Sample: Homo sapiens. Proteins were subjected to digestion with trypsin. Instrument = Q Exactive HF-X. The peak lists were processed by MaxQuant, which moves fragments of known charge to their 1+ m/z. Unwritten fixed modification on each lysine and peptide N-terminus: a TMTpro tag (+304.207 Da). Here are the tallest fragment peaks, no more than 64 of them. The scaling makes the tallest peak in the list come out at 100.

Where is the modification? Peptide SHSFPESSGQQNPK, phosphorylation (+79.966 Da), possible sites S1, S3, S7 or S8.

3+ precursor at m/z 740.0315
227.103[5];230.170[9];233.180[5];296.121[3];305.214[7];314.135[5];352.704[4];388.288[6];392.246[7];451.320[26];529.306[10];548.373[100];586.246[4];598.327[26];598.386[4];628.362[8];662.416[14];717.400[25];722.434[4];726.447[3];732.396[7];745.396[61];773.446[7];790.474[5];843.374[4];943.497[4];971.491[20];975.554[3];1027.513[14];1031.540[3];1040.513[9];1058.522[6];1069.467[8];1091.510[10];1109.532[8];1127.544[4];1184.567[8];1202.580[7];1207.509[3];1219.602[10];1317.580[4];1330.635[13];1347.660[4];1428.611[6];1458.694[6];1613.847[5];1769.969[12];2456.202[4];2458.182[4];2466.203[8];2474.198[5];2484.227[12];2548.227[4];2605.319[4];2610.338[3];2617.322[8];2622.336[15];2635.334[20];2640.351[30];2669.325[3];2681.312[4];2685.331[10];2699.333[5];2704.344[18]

The modification must be on S3, not on S1, to fit b1 at 392.246 and b2 at 529.306. Placement on S3 fits b4 at 843.374 and b6 at 1069.467; placement on S7 does not. Supporting ion data: b4 at 843.374 and b6 at 1069.467. Fit: S3, not S8. SHS[+79.9663]FPESSGQQNPK, modified at S3.

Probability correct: 99%
Annotated peaks: 451.320 y1, 548.373 y2, 662.416 y3, 790.474 y4, 975.554 y6, 392.246 b1, 529.306 b2, 843.374 b4, 1069.467 b6, 1428.611 b10, 773.446 y4-NH3, 598.327 b3-H3PO4, 745.396 b4-H3PO4, 971.491 b6-H3PO4, 1058.522 b7-H3PO4, 1202.580 b9-H3PO4, 1330.635 b10-H3PO4, 1458.694 b11-H3PO4, 227.103 internal PE, 296.121 internal PES-H2O, 314.135 internal PES, 586.246 internal PESSGQ, 305.214 tag ion